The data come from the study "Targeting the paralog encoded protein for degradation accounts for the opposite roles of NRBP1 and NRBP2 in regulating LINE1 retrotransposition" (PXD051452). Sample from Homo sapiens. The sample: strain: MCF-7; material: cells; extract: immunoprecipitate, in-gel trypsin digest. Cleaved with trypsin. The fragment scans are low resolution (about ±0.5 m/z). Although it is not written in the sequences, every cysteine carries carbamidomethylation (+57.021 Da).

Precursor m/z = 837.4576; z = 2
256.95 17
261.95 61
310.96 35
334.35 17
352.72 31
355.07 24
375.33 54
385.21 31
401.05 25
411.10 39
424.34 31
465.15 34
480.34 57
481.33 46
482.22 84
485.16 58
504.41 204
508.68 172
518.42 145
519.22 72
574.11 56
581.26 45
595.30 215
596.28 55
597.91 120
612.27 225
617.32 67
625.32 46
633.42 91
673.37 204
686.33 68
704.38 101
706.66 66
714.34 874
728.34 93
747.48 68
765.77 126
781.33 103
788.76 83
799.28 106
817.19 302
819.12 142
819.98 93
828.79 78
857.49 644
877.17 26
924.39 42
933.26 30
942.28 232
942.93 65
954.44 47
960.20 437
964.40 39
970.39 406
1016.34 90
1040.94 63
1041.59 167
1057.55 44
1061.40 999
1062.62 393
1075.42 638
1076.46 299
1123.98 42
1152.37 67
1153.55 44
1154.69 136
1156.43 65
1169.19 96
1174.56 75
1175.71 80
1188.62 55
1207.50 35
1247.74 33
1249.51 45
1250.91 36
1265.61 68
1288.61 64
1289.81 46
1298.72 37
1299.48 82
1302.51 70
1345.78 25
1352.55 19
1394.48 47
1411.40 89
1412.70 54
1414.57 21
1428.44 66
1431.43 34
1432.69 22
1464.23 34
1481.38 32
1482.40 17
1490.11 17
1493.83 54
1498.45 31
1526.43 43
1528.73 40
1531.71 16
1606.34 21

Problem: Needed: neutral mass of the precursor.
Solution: Neutral mass = 2 × (m/z − 1.00728) = 1672.901 Da.

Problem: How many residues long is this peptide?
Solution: It contains 15 residues.

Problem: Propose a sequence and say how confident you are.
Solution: ATSFLLALE(me)PELEAR
Confidence: 0.90

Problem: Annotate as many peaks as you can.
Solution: 375.33 [y3] | 617.32 [y5] | 633.42 [b6] | 686.33 [b7-18] | 704.38 [b7] | 714.34 [y6] | 799.28 [b8-18] | 817.19 [b8] | 857.49 [y7] | 970.39 [y8] | 1041.59 [y9] | 1057.55 [b10] | 1154.69 [y10] | 1299.48 [b12]

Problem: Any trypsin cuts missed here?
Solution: Missed sites: 0.

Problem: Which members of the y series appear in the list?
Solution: y3, y5, y6, y7, y8, y9 and y10.